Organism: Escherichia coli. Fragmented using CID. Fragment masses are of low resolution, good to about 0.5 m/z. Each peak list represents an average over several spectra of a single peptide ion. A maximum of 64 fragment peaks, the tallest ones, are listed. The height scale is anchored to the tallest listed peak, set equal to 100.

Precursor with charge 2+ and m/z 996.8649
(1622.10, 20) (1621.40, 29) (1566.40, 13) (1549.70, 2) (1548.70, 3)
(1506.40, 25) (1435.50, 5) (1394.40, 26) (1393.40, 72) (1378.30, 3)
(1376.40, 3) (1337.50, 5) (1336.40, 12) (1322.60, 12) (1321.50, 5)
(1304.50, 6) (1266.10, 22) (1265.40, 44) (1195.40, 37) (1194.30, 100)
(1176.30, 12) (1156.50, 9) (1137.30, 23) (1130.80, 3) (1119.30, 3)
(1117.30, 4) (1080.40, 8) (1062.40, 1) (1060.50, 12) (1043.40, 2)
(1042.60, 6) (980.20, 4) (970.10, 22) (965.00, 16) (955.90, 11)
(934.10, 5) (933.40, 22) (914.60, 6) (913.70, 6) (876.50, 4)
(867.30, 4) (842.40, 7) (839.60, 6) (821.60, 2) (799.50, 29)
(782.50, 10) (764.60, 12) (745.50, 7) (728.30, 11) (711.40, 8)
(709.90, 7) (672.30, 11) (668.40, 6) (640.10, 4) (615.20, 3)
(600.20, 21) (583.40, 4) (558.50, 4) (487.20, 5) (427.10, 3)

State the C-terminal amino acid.
Residue: methionine (M).

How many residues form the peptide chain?
Peptide length = 22 residues.

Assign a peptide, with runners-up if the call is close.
{"NDAADLGAAGGM[Oxidation]GGM[Oxidation]GGMGGM[Oxidation]M[Oxidation]": "98%"}

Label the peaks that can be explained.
[(427.10, "y4"), (487.20, "b5"), (600.20, "b6"), (615.20, "y6"), (640.10, "b7-NH3"), (672.30, "y7"), (711.40, "b8-NH3"), (728.30, "b8"), (782.50, "b9-NH3"), (799.50, "b9"), (933.40, "y10"), (1060.50, "b12"), (1062.40, "y11-H2O"), (1080.40, "y11"), (1117.30, "b13"), (1119.30, "y12-H2O"), (1137.30, "y12"), (1156.50, "b14-H2O"), (1176.30, "y13-H2O"), (1194.30, "y13"), (1195.40, "y13 isotope"), (1265.40, "y14"), (1304.50, "b15-NH3"), (1321.50, "b15"), (1336.40, "y15"), (1337.50, "y15 isotope"), (1378.30, "b16"), (1393.40, "y16"), (1394.40, "y16 isotope"), (1435.50, "b17"), (1506.40, "y17"), (1548.70, "b18-H2O"), (1549.70, "b18-H2O isotope"), (1566.40, "b18"), (1621.40, "y18")]

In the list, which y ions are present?
y4, y6, y7, y10, y11, y12, y13, y14, y15, y16, y17 and y18.